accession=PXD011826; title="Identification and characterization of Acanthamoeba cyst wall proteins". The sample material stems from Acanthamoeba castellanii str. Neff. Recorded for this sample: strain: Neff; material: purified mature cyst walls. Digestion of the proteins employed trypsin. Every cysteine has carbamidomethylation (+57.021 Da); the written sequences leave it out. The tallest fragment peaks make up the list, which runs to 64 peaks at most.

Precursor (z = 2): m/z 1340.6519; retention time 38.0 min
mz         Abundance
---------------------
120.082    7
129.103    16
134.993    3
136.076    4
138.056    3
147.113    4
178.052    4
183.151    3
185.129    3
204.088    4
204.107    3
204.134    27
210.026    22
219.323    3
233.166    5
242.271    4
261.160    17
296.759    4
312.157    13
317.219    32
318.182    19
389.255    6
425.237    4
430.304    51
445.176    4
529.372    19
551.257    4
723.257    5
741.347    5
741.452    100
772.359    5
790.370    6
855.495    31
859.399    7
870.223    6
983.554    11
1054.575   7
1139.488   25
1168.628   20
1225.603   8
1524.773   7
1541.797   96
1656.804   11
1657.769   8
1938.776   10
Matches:
1. FLGVGDGGSSFDPFENAQNPDVLLGK (prob. 99%)
Mods: none
Elemental formula: C120H178N30O40
Precursor mass error: +2.8 ppm
Intensity explained: 81%
Cleavages seen: 14 of 25
From protein: Uncharacterized protein (ACA1_145900, L8GDY5)
Residues: 541-566
Termini: one end was not made by the enzyme
Order not shown by the fragments: F1-L2, V4-S9, S10-F11, P13-E15, N16-A17, P20-D21
Assigned peaks:
- y1, 147.113
- y2, 204.134
- y3, 317.219
- y4, 430.304
- y5, 529.372
- y7, 741.452
- y8, 855.495
- y9, 983.554
- y11, 1168.628
- y14, 1541.797
- y15, 1656.804
- b2, 261.160
- b3, 318.182
- b9, 790.370
- b12, 1139.488
- y1-H2O, 129.103
- y14-NH3, 1524.773
- b9-H2O, 772.359
- b10-H2O, 859.399
- a2, 233.166
- internal PDV, 312.157
- internal PDVL, 425.237
- imm(F), 120.082